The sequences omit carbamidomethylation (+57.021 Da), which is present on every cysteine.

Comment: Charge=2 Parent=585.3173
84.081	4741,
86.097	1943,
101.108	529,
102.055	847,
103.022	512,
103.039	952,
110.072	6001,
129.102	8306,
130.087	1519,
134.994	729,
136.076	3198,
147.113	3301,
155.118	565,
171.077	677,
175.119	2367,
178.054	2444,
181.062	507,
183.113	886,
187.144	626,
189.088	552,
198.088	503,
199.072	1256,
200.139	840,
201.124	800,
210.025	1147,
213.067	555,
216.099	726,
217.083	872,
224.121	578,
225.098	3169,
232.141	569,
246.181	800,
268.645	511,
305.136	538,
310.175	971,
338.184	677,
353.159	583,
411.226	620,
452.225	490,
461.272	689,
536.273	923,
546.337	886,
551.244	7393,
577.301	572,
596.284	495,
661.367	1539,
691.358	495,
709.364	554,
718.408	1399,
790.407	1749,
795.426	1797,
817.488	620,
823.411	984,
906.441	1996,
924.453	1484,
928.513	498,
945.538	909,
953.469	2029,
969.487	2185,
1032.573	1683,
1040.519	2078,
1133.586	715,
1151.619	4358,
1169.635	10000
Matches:
1. HSQVGSINTVK	99%
Molecular formula: C49H84N16O17
Monoisotopic mass: 1168.6200 Da
Intensity explained: 50%
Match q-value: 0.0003
Protein: Siderophore iron transporter ENB1 (ENB1, Q08299)
Observed mass: 1168.620 Da
Order not fixed by the main ion series: G5-S6
Fragment matches: 84.081 [imm(K-NH3)], 86.097 [imm(L/I)], 101.108 [imm(K)], 110.072 [imm(H)], 129.102 [y_1-H2O], 130.087 [y_1-NH3], 147.113 [y_1], 225.098 [b_2], 246.181 [y_2], 353.159 [b_3], 452.225 [b_4], 461.272 [y_4], 596.284 [b_6], 691.358 [b_7-H2O], 709.364 [b_7], 718.408 [y_7], 817.488 [y_8], 823.411 [b_8], 906.441 [b_9-H2O], 924.453 [b_9], 928.513 [y_9-NH3], 945.538 [y_9], 1032.573 [y_10], 1169.635 [parent]

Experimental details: Organisms in this study: Chlamydomonas reinhardtii and Saccharomyces cerevisiae. Experimental condition: material: cell lysate; medium: full medium with 2% glucose; extract: GFP-Trap co-immunoprecipitation, on-bead tryptic digest. The digest was prepared with trypsin. The instrument used was Q Exactive HF. Multiply charged fragments may be listed at their singly charged m/z, since the data were charge-deconvoluted.